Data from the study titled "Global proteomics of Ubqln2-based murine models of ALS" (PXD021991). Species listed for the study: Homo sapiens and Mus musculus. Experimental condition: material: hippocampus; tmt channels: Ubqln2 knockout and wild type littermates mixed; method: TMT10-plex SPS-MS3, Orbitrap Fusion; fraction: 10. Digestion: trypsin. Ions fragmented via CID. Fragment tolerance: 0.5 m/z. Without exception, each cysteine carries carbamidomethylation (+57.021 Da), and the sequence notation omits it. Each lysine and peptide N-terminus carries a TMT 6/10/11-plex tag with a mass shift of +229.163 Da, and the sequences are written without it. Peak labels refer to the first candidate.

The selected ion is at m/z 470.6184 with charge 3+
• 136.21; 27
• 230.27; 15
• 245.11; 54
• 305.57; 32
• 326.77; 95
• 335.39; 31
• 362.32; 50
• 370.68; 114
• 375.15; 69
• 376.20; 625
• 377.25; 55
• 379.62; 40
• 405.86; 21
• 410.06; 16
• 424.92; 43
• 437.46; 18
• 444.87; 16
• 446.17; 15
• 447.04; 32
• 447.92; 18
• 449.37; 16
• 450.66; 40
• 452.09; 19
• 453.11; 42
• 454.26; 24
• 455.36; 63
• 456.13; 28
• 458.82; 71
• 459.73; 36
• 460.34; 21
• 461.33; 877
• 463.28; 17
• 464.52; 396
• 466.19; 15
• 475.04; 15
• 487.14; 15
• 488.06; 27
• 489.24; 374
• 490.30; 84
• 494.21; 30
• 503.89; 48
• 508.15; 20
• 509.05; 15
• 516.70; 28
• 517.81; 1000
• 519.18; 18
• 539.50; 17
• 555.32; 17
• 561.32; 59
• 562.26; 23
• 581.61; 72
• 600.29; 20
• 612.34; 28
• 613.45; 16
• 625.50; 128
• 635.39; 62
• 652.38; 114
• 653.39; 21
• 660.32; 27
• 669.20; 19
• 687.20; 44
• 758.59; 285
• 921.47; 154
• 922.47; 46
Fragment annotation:
  376.20 y1 +K
  489.24 y2 +I
  652.38 y3 +Y
  326.77 y3^2
  362.32 y4^2 +A
  405.86 y5^2 +S
  687.20 b4
  758.59 b5 +A
  379.62 b5^2
  921.47 b6 +Y
  461.33 b6^2
  517.81 b7^2 +I
  635.39 y3-NH3
  370.68 b5-H2O^2
  464.52 precursor-H2O^3
  136.21 Imm-Y
  377.25 y1 M+1
  490.30 y2 M+1
  653.39 y3 M+1
  922.47 b6 M+1
Call: QELSAYIK
Estimated confidence: 0.99
Formula: C59[13C]8H110N12[15N]2O18 | Theoretical neutral mass: 1408.8332 Da | Precursor mass error: +0.1 ppm | Matched intensity: 76% | Bond coverage: 5 of 7 | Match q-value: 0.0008 | Neutral mass: 1408.833 Da